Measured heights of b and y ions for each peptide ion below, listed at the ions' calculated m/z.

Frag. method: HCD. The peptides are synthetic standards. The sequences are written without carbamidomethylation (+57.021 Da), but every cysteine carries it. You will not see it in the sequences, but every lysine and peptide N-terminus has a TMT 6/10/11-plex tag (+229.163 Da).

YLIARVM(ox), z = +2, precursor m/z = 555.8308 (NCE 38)
166.053 <27%> <y(1)>,
265.122 <17%> <y(2)>,
393.234 <35%> <b(1)>,
423.774 <100%> <b(5)²⁺>,
473.308 <14%> <b(6)²⁺>,
492.260 <3%> <y(4)>,
506.318 <50%> <b(2)>,
605.344 <8%> <y(5)>,
619.402 <57%> <b(3)>,
690.439 <32%> <b(4)>,
718.428 <10%> <y(6)>,
846.540 <3%> <b(5)>

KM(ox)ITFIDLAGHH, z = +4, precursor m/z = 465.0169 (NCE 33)
156.077 <97%> <y(1)>,
211.101 <1%> <y(4)²⁺>,
267.643 <4%> <y(5)²⁺>,
293.136 <7%> <y(2)>,
294.218 <8%> <b(1)²⁺>,
350.157 <17%> <y(3)>,
367.735 <14%> <b(2)²⁺>,
421.194 <39%> <y(4)>,
424.277 <16%> <b(3)²⁺>,
474.801 <70%> <b(4)²⁺>,
534.278 <8%> <y(5)>,
548.335 <100%> <b(5)²⁺>,
604.878 <10%> <b(6)²⁺>,
649.305 <23%> <y(6)>,
662.391 <61%> <b(7)²⁺>,
718.933 <2%> <b(8)²⁺>,
762.389 <3%> <y(7)>

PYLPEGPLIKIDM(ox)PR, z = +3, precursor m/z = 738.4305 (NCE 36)
175.119 <13%> <y(1)>,
272.172 <16%> <y(2)>,
327.223 <2%> <b(1)>,
419.207 <35%> <y(3)>,
490.286 <58%> <b(2)>,
502.792 <2%> <y(6)²⁺>,
534.234 <3%> <y(4)>,
559.334 <2%> <y(7)²⁺>,
603.370 <95%> <b(3)>,
647.318 <4%> <y(5)>,
664.402 <5%> <y(9)²⁺>,
692.913 <16%> <y(10)²⁺>,
700.423 <2%> <b(4)>,
757.434 <2%> <y(11)²⁺>,
783.987 <22%> <b(10)²⁺>,
805.961 <34%> <y(12)²⁺>,
829.466 <27%> <b(5)>,
840.529 <9%> <b(11)²⁺>,
862.503 <7%> <y(13)²⁺>,
886.487 <29%> <b(6)>,
898.042 <100%> <b(12)²⁺>,
944.034 <1%> <y(14)²⁺>,
971.560 <4%> <b(13)²⁺>,
983.540 <2%> <b(7)>,
1004.576 <4%> <y(6)>,
1020.086 <5%> <b(14)²⁺>,
1096.624 <9%> <b(8)>,
1117.660 <2%> <y(7)>,
1209.708 <5%> <b(9)>,
1230.744 <2%> <y(8)>,
1327.797 <2%> <y(9)>,
1384.818 <2%> <y(10)>,
1610.914 <10%> <y(12)>

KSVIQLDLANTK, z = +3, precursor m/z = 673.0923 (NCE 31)
294.218 <2%> <b(1)²⁺>,
337.734 <4%> <b(2)²⁺>,
376.276 <14%> <y(1)>,
387.268 <22%> <b(3)²⁺>,
443.810 <24%> <b(4)²⁺>,
477.323 <16%> <y(2)>,
507.839 <61%> <b(5)²⁺>,
564.381 <29%> <b(6)²⁺>,
587.428 <1%> <b(1)>,
591.366 <33%> <y(3)>,
621.895 <100%> <b(7)²⁺>,
662.403 <28%> <y(4)>,
678.437 <31%> <b(8)²⁺>,
713.955 <23%> <b(9)²⁺>,
770.977 <6%> <b(10)²⁺>,
773.529 <2%> <b(3)>,
775.488 <14%> <y(5)>,
821.501 <2%> <b(11)²⁺>,
886.613 <3%> <b(4)>,
890.514 <13%> <y(6)>,
1003.599 <7%> <y(7)>,
1014.671 <3%> <b(5)>,
1127.755 <1%> <b(6)>,
1131.657 <4%> <y(8)>,
1242.782 <3%> <b(7)>,
1244.741 <3%> <y(9)>

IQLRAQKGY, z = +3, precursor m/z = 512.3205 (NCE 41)
182.081 <12%> <y(1)>,
239.103 <6%> <y(2)>,
343.254 <51%> <b(1)>,
370.753 <16%> <b(4)²⁺>,
470.301 <10%> <b(6)²⁺>,
471.313 <100%> <b(2)>,
476.282 <5%> <y(6)²⁺>,
532.824 <6%> <y(7)²⁺>,
584.397 <32%> <b(3)>,
596.361 <43%> <y(3)>,
596.854 <22%> <y(8)²⁺>,
724.419 <19%> <y(4)>,
795.456 <47%> <y(5)>,
811.535 <6%> <b(5)>,
939.594 <15%> <b(6)>

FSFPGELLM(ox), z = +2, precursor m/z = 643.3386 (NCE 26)
166.053 <60%> <y(1)>,
279.137 <43%> <y(2)>,
377.239 <3%> <b(1)>,
392.221 <5%> <y(3)>,
464.271 <2%> <b(2)>,
611.339 <46%> <b(3)>,
675.338 <6%> <y(6)>,
765.413 <7%> <b(5)>,
894.456 <95%> <b(6)>,
1007.540 <100%> <b(7)>,
1120.624 <69%> <b(8)>

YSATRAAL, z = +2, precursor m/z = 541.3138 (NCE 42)
132.102 <37%> <y(1)>,
203.139 <27%> <y(2)>,
393.234 <39%> <b(1)>,
404.729 <63%> <b(5)²⁺>,
430.277 <11%> <y(4)>,
440.248 <11%> <b(6)²⁺>,
475.766 <9%> <b(7)²⁺>,
480.266 <55%> <b(2)>,
531.325 <8%> <y(5)>,
551.303 <100%> <b(3)>,
602.362 <12%> <y(6)>,
652.350 <45%> <b(4)>,
689.394 <39%> <y(7)>

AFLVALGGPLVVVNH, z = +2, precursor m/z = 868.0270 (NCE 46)
156.077 <77%> <y(1)>,
270.120 <26%> <y(2)>,
301.207 <51%> <b(1)>,
369.188 <5%> <y(3)>,
448.276 <84%> <b(2)>,
468.257 <2%> <y(4)>,
561.360 <100%> <b(3)>,
660.428 <93%> <b(4)>,
731.465 <99%> <b(5)>,
844.549 <21%> <b(6)>,
901.571 <21%> <b(7)>,
958.592 <52%> <b(8)>,
1168.729 <2%> <b(10)>

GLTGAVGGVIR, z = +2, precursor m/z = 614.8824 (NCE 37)
175.119 <96%> <y(1)>,
287.192 <36%> <b(1)>,
288.203 <10%> <y(2)>,
364.724 <13%> <y(8)²⁺>,
387.271 <2%> <y(3)>,
400.276 <31%> <b(2)>,
444.293 <4%> <y(4)>,
501.323 <28%> <b(3)>,
558.345 <21%> <b(4)>,
600.383 <9%> <y(6)>,
629.382 <67%> <b(5)>,
671.420 <6%> <y(7)>,
728.441 <63%> <y(8)>,
785.472 <20%> <b(7)>,
829.489 <46%> <y(9)>,
842.493 <100%> <b(8)>,
941.562 <61%> <b(9)>,
942.573 <35%> <y(10)>,
1054.646 <24%> <b(10)>